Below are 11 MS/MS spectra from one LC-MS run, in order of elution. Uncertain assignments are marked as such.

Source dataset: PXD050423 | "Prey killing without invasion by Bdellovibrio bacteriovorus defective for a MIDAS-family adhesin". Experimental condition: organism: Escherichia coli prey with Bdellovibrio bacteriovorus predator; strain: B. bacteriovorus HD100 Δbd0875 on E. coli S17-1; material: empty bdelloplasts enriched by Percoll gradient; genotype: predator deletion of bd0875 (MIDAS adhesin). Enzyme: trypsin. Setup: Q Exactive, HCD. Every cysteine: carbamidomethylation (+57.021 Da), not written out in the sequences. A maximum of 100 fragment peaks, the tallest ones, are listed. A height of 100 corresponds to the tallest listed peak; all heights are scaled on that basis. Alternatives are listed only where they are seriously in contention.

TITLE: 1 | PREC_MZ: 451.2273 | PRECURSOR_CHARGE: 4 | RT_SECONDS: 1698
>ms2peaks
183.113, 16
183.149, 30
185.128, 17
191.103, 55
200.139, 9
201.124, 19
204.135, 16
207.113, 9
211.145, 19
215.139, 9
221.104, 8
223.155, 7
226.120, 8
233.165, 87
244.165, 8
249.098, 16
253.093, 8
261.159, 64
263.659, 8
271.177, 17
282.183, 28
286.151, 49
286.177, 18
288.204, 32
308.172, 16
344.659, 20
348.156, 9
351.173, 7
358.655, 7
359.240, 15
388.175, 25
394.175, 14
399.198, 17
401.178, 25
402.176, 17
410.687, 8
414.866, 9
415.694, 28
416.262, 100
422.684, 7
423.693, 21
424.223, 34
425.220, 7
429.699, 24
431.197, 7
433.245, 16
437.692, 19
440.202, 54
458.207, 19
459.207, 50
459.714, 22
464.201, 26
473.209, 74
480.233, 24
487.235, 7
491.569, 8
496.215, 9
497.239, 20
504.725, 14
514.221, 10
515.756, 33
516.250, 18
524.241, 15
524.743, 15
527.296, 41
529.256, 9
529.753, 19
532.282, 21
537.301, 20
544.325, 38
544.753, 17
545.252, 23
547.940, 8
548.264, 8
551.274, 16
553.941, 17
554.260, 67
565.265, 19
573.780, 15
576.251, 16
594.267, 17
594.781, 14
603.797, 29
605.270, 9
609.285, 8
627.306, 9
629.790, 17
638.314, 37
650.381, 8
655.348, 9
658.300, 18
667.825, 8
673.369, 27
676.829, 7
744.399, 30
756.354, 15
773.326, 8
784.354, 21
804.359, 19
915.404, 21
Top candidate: AAGLHLQESIAEQGALR and a calcium ion in place of two protons (+37.947 Da), position not fixed by the fragments
Confidence: 90%
Measured neutral mass: 1800.880 Da
Matched peaks: {"y2 +LR": 288.204, "y3 +A": 359.240, "y4 +G": 416.262, "y5 +Q": 544.325, "y6 +E": 673.369, "y7 +A": 744.399, "y12++": 676.829, "y13+++ +H": 497.239, "y15+++ +GL": 553.941, "b8++": 429.699, "b9++ +S": 473.209, "b10++ +I": 529.753, "b11++ +A": 565.265, "b12++ +E": 629.790, "y2-NH3": 271.177, "y5-NH3": 527.296, "y6-H2O": 655.348, "y12-H2O++": 667.825, "b9-H2O++": 464.201, "int(GLH)": 308.172}

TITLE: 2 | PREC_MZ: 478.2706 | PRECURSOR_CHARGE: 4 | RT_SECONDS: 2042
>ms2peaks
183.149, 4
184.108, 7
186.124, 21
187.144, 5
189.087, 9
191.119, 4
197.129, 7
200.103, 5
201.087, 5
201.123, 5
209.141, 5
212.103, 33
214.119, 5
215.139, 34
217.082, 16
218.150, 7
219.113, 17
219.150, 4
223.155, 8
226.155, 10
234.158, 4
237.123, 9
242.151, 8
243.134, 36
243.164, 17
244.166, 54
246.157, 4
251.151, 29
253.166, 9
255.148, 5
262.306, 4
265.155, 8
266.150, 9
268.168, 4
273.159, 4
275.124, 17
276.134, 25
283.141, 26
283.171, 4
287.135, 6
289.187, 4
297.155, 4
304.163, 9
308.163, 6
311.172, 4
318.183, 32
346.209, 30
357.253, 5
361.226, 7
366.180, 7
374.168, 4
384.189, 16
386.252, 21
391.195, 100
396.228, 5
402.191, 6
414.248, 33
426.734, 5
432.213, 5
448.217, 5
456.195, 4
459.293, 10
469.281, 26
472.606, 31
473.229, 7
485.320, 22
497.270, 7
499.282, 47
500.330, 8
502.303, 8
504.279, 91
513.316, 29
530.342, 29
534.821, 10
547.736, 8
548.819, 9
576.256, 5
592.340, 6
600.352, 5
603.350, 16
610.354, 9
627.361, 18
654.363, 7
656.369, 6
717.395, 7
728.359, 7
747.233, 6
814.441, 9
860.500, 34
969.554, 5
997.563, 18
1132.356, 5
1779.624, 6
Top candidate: PGQTLLLHHVPNVLSER
Confidence: 99%
Formula: C85H140N26O24
Matched intensity: 35%
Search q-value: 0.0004
Measured neutral mass: 1909.053 Da
Matched peaks: {"y2 +ER": 304.163, "y3 +S": 391.195, "y4 +L": 504.279, "y5 +V": 603.350, "y6 +N": 717.395, "y7 +P": 814.441, "b3 +PGQ": 283.141, "b4 +T": 384.189, "b5 +L": 497.270, "b6 +L": 610.354, "b8 +LH": 860.500, "b9 +H": 997.563, "b9++": 499.282, "b10++ +V": 548.819, "b12++ +PN": 654.363, "y2-NH3": 287.135, "y3-NH3": 374.168, "b4-H2O": 366.180, "b6-H2O": 592.340, "a3": 255.148, "a5": 469.281, "int(VPN)": 311.172}

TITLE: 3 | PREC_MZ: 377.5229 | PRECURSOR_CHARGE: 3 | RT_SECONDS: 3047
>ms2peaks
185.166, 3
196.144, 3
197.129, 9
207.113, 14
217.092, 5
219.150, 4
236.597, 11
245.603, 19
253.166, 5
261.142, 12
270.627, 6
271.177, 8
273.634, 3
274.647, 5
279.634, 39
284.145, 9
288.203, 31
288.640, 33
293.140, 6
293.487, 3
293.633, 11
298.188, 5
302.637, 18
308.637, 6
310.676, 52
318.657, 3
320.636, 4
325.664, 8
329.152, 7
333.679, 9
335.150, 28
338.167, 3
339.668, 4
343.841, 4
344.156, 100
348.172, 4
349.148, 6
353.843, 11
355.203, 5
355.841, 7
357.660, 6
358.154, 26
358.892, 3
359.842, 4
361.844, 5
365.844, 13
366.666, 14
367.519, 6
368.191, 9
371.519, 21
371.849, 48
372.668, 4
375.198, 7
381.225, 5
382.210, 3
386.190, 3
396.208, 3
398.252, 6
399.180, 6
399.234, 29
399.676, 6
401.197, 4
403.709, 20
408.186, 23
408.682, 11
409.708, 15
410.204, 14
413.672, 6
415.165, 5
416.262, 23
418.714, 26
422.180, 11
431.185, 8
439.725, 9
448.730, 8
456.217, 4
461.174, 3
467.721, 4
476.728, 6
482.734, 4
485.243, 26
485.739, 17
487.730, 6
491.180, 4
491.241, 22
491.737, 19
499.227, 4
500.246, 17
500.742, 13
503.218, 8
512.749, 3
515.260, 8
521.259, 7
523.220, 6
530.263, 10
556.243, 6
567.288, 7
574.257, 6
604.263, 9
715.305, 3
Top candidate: unidentified
Measured neutral mass: 1129.547 Da

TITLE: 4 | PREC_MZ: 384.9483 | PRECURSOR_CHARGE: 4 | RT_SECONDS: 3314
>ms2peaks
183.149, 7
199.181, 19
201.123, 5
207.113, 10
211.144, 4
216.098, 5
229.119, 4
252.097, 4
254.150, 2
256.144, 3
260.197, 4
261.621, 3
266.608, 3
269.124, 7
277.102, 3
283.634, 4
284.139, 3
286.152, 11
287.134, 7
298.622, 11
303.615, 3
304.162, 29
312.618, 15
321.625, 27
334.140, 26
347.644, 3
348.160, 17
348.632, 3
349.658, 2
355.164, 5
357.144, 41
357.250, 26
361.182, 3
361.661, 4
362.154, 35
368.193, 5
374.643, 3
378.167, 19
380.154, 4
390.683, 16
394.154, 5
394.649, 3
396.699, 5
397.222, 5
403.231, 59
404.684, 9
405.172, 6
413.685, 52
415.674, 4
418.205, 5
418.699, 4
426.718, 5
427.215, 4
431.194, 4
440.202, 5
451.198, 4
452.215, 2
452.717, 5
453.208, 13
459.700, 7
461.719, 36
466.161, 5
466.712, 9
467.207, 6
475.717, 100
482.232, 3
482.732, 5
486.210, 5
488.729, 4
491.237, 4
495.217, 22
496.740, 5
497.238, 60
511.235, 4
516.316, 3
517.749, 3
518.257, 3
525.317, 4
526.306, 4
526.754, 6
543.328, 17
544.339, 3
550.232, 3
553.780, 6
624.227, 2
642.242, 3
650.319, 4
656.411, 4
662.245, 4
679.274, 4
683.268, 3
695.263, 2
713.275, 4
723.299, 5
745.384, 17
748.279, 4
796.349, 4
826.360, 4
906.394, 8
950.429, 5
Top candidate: AVTNVAELNALVER, carrying a calcium ion in place of two protons (+37.947 Da) at an undetermined site
Confidence: 40%
Measured neutral mass: 1535.764 Da
Matched peaks: {"y2 +ER": 304.162, "y3 +V": 403.231, "y4 +L": 516.316, "y8++": 491.237, "y9++ +A": 526.754, "b7": 723.299, "b9 +LN": 950.429, "y2-H2O": 286.152, "y2-NH3": 287.134, "y8-H2O++": 482.232, "y9-H2O++": 517.749, "b3-H2O": 254.150, "b4-H2O": 368.193}

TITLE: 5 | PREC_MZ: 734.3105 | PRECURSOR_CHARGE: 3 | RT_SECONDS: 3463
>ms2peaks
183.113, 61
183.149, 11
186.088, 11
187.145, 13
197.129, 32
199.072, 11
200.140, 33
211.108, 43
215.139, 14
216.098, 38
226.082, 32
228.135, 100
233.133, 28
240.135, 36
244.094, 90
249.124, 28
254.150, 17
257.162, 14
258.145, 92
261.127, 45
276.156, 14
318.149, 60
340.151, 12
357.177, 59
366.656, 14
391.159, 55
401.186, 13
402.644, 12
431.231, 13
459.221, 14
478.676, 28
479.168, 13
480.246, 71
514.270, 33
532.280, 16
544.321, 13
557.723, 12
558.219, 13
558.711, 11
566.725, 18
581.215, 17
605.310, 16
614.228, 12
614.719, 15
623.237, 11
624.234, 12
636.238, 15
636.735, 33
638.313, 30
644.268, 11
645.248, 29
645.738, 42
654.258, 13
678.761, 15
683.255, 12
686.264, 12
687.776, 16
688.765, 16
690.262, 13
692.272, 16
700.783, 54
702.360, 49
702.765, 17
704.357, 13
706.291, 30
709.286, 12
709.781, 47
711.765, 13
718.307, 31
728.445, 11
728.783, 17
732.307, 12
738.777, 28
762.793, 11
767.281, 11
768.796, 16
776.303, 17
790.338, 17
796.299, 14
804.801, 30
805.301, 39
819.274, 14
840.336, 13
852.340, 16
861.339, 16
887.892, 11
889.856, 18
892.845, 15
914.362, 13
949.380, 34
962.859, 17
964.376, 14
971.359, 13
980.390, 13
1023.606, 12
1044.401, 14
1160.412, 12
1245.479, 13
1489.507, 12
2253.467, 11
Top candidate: INEFFDQPTQGYQDGFEK and a calcium ion in place of two protons (+37.947 Da), position not fixed by the fragments
Confidence: 40%
Measured neutral mass: 2199.910 Da
Matched peaks: {"y2 +EK": 276.156, "y4 +GF": 480.246, "y11++": 654.258, "b2 +IN": 228.135, "b3 +E": 357.177, "y2-H2O": 258.145, "y12-H2O++": 709.286, "y12-NH3++": 709.781, "y14-H2O++": 840.336, "y15-NH3++": 914.362, "b2-NH3": 211.108, "b3-NH3": 340.151, "a2": 200.140, "int(NEF)": 391.159}

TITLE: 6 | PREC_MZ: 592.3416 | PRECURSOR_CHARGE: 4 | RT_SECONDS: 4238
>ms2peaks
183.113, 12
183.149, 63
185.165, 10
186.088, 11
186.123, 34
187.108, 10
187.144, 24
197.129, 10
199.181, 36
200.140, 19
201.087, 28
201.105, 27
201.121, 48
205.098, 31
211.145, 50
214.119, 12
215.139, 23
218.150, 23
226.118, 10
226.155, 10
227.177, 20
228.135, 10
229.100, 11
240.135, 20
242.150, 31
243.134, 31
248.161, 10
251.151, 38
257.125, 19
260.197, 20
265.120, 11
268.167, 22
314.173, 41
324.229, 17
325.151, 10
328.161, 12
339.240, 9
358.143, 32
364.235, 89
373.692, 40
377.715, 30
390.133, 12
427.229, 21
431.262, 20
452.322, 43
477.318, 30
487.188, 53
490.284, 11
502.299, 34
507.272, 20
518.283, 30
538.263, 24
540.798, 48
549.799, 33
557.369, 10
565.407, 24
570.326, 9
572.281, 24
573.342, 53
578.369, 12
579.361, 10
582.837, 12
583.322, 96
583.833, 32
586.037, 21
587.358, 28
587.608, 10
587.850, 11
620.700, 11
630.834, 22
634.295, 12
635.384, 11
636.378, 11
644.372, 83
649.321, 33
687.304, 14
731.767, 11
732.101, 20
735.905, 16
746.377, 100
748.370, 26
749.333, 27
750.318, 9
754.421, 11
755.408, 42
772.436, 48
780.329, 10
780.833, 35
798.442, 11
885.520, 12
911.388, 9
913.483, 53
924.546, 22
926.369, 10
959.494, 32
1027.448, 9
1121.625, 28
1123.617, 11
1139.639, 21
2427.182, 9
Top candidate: KPLIISGTNAGSIEVIQAAANVAK at M+1
Confidence: 50%
Competing matches: KPLIISGTNAGSLEVIQAAANVAK at M+1 (prob. 50%)
Measured neutral mass: 2365.337 Da (M+1 peak)
Matched peaks (first sequence): {"y2 +AK": 218.150, "y4 +NV": 431.262, "y5 +A": 502.299, "y6 +A": 573.342, "y7 +A": 644.372, "y8 +Q": 772.436, "y9 +I": 885.520, "b2 +KP": 226.155, "b3 +L": 339.240, "b4 +I": 452.322, "b5 +I": 565.407, "b9": 924.546, "b12 +AGS": 1139.639, "b12++": 570.326, "y2-H2O": 200.140, "y2-NH3": 201.121, "y7-NH3++": 314.173, "y8-NH3": 755.408, "b12-H2O": 1121.625, "int(AAA)": 214.119, "int(AAN)": 257.125, "int(PLI)": 324.229, "int(AAAN)": 328.161}

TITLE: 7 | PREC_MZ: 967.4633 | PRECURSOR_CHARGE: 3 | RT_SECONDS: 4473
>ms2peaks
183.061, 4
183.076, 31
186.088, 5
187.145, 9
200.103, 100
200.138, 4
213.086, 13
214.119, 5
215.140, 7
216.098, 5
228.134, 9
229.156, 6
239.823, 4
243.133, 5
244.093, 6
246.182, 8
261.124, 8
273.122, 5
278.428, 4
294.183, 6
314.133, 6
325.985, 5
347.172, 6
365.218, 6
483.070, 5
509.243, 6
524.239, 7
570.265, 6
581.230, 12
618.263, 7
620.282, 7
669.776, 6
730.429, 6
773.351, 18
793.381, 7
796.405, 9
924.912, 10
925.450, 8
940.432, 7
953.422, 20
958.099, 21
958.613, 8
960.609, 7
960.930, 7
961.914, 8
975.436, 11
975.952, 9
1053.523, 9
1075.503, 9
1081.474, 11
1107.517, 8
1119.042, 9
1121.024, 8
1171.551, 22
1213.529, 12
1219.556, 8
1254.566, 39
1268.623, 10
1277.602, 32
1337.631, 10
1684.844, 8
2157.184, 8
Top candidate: AQFPDTPYIARPGNINAWDNEDFVK plus a sodium ion in place of a proton (+21.982 Da), site not determined
Confidence: 40%
Measured neutral mass: 2899.368 Da
Matched peaks: {"y2 +VK": 246.182, "y6": 773.351, "y20++": 1171.551, "y22++ +PD": 1277.602, "b2 +AQ": 200.103, "b3 +F": 347.172, "b22++": 1254.566, "y2-NH3": 229.156, "b2-NH3": 183.076, "int(NA)": 186.088, "int(NI-CO)": 200.138, "int(PD)": 213.086, "int(NI)": 228.134, "int(PY)": 261.124, "int(PDT)": 314.133}

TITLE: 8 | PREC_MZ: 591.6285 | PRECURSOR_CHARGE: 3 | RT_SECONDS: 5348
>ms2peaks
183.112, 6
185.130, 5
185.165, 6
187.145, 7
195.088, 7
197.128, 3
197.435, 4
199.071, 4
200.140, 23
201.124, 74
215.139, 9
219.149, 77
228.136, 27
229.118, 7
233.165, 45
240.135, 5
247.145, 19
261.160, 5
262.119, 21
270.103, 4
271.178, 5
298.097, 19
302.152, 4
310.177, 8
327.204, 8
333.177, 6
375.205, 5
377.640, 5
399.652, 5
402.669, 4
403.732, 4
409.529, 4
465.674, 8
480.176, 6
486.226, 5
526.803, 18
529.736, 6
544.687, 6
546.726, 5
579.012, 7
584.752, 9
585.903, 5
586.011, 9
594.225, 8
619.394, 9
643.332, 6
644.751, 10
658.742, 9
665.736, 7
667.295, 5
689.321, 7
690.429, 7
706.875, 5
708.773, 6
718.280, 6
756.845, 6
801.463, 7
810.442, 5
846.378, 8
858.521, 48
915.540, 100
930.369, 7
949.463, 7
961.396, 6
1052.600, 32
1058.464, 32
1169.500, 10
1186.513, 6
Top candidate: LFNLVQPDIACFGEK + a sodium ion in place of a proton (+21.982 Da) (site open)
Confidence: 55%
Measured neutral mass: 1771.864 Da
Matched peaks: {"y3 +GEK": 333.177, "y8": 961.396, "y9 +P": 1058.464, "y9++": 529.736, "y10 +Q": 1186.513, "b2 +LF": 261.160, "b3 +N": 375.205, "b8": 949.463, "y10-NH3": 1169.500, "y10-H2O++": 584.752, "a2": 233.165}

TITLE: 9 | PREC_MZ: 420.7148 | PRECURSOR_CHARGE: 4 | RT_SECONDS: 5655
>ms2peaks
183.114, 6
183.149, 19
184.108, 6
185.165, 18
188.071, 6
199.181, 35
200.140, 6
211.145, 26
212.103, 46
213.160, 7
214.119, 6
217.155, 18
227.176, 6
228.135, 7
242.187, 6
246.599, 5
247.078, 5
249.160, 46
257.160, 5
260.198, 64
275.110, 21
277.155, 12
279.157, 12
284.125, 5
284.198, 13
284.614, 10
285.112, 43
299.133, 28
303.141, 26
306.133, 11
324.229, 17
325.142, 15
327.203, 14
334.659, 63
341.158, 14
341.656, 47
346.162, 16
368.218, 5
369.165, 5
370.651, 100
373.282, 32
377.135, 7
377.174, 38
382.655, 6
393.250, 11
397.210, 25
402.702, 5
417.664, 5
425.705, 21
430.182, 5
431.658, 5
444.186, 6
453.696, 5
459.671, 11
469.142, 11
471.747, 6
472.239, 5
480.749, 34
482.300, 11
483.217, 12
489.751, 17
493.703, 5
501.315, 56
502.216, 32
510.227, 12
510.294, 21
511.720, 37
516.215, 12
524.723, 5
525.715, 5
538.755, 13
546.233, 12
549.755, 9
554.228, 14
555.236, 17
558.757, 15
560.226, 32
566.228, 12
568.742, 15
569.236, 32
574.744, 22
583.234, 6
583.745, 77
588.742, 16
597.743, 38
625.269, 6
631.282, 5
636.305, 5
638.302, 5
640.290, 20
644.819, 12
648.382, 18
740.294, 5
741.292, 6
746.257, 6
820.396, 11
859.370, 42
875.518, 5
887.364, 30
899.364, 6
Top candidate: LYPNVDFYSGIILK plus a calcium ion in place of two protons (+37.947 Da), site not determined
Confidence: 40%
Measured neutral mass: 1678.830 Da
Matched peaks: {"y2 +LK": 260.198, "y3 +I": 373.282, "b2 +LY": 277.155, "b6": 740.294, "b7 +F": 887.364, "y2-H2O": 242.187, "y9-NH3++": 538.755, "y11-H2O++": 644.819, "a2": 249.160, "a7": 859.370}

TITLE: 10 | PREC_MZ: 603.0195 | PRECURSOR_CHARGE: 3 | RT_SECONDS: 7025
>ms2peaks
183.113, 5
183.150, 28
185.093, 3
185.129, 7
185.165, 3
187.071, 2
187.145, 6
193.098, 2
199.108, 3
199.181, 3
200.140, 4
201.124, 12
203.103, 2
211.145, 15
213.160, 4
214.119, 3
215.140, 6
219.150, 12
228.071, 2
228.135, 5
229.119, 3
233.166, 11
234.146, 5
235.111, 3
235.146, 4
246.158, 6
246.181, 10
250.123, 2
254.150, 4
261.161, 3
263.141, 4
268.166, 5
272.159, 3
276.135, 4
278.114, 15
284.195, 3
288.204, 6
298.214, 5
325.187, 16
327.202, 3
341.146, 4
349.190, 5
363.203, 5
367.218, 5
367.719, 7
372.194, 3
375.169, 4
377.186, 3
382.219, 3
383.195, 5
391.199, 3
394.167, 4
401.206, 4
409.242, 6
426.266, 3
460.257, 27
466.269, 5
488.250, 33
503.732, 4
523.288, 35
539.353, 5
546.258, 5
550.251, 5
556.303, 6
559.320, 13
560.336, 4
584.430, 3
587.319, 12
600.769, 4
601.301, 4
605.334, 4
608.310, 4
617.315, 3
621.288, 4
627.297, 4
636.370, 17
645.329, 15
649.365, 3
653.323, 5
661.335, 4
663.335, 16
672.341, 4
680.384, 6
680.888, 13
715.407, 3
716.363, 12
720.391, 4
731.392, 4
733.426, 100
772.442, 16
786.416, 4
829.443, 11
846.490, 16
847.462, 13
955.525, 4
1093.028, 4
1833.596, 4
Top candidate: LGTEYVIALIPLGGYVK at M+1
Confidence: 99%
Formula: C87H140N18O23
Matched intensity: 46%
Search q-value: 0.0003
Measured neutral mass: 1806.037 Da (M+1 peak)
Matched peaks: {"y2 +VK": 246.181, "y3 +Y": 409.242, "y4 +G": 466.269, "y5 +G": 523.288, "y6 +L": 636.370, "y7 +P": 733.426, "y7++": 367.218, "b3 +LGT": 272.159, "b4 +E": 401.206, "b6 +YV": 663.335, "b8 +IA": 847.462, "b3-H2O": 254.150, "b4-H2O": 383.195, "b5-H2O": 546.258, "b6-H2O": 645.329, "b8-H2O": 829.443, "int(LGG)": 228.135, "int(PLG)": 268.166, "int(GGY)": 278.114, "int(VIA)": 284.195, "int(IAL)": 298.214, "int(PLGG)": 325.187, "int(LGGY)": 391.199, "int(PLGGY)": 488.250, "int(PLGGYV)": 587.319, "y7++ M+1": 367.719}

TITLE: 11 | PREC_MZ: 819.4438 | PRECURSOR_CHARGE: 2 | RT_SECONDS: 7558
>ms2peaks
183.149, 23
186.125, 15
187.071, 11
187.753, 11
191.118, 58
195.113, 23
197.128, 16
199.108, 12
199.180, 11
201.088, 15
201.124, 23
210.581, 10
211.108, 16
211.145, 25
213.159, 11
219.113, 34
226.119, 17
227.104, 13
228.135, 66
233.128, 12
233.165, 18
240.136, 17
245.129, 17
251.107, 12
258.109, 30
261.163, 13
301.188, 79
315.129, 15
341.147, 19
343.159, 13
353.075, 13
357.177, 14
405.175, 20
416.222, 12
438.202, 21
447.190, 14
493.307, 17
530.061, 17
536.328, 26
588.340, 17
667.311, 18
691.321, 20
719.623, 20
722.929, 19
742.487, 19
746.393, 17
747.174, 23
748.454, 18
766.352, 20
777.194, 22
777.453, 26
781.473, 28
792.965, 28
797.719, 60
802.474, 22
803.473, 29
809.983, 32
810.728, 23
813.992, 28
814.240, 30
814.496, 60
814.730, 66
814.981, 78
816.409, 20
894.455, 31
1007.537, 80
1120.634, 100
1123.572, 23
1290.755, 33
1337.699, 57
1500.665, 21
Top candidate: FAEGILLTLIEDGPK plus a sodium ion in place of a proton (+21.982 Da), site not determined
Confidence: 90%
Measured neutral mass: 1636.873 Da
Matched peaks: {"y3 +GPK": 301.188, "y4 +D(+21.98)": 438.202, "y8": 894.455, "y9 +L": 1007.537, "y10 +L": 1120.634, "b2 +FA": 219.113, "b4 +EG": 405.175, "b12": 1337.699, "a2": 191.118, "int(AEG)": 258.109}